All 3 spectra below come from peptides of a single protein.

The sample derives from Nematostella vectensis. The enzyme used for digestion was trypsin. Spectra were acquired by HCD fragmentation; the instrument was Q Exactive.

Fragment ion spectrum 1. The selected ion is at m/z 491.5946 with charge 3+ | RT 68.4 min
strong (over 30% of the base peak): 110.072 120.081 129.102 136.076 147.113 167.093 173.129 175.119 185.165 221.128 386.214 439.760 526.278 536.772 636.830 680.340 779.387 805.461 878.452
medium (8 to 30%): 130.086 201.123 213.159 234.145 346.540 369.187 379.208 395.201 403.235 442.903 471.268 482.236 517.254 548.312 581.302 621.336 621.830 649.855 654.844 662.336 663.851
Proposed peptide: LSSLH(cam)VVYMPNR (prob. 90%)
Peak assignments: 175.119 -> y1+ | 386.214 -> y3+ | 517.254 -> y4+ | 779.387 -> y6+ | 878.452 -> y7+ | 536.772 -> y8++ | 636.830 -> y10++ | 680.340 -> y11++ | 201.123 -> b2+ | 369.187 -> y3-NH3+ | 173.129 -> a2+ | 395.201 -> int SLH(cam) | 482.236 -> int SSLH(cam) | 110.072 -> immonium H | 136.076 -> immonium Y

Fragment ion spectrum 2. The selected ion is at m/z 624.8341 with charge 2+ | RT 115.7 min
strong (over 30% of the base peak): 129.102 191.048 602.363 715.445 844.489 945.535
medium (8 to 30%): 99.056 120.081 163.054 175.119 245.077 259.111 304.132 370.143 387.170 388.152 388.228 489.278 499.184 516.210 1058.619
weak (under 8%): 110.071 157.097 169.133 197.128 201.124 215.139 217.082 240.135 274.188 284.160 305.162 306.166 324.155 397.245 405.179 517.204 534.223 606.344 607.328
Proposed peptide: (carb)-M(ox)ITEIITNVR (prob. 90%)
Peak assignments: 175.119 -> y1+ | 274.188 -> y2+ | 388.228 -> y3+ | 489.278 -> y4+ | 602.363 -> y5+ | 715.445 -> y6+ | 844.489 -> y7+ | 945.535 -> y8+ | 1058.619 -> y9+ | 191.048 -> b1+ | 304.132 -> b2+ | 405.179 -> b3+ | 534.223 -> b4+ | 240.135 -> b2-CH4SO+ | 387.170 -> b3-H2O+ | 516.210 -> b4-H2O+ | 163.054 -> a1+ | 197.128 -> int IT-H2O | 215.139 -> int IT

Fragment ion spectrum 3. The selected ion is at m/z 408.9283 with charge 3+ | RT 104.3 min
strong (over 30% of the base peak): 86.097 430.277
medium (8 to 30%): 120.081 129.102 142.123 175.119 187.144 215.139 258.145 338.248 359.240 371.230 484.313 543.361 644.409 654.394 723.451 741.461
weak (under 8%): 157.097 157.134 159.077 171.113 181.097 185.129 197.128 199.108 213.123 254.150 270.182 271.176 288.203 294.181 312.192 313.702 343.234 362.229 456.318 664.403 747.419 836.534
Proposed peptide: ITGVLPTLAALR (prob. 99%)
Peak assignments: 175.119 -> y1+ | 288.203 -> y2+ | 359.240 -> y3+ | 430.277 -> y4+ | 543.361 -> y5+ | 644.409 -> y6+ | 741.461 -> y7+ | 215.139 -> b2+ | 371.230 -> b4+ | 484.313 -> b5+ | 271.176 -> y2-NH3+ | 313.702 -> y6-H2O++ | 723.451 -> y7-H2O+ | 362.229 -> y7-H2O++ | 836.534 -> y8-H2O+ | 197.128 -> b2-H2O+ | 254.150 -> b3-H2O+ | 664.403 -> b7-H2O+ | 187.144 -> a2+ | 343.234 -> a4+ | 456.318 -> a5+ | 129.102 -> int GV-CO | 157.097 -> int GV | 157.134 -> int LA-CO | 159.077 -> int TG | 171.113 -> int PT-CO | 181.097 -> int PT-H2O | 185.129 -> int LA | 199.108 -> int PT | 258.145 -> int TGV | 270.182 -> int GVL | 294.181 -> int LPT-H2O | 312.192 -> int LPT | 86.097 -> immonium L/I

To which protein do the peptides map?
Vitellogenin (NEMVEDRAFT_v1g205229, A7S177).

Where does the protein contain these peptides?
MITEIITNVR (404-413), ITGVLPTLAALR (1080-1091), LSSLHVVYMPNR (1427-1438).

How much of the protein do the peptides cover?
In residues: 34 of 1488, or 2%.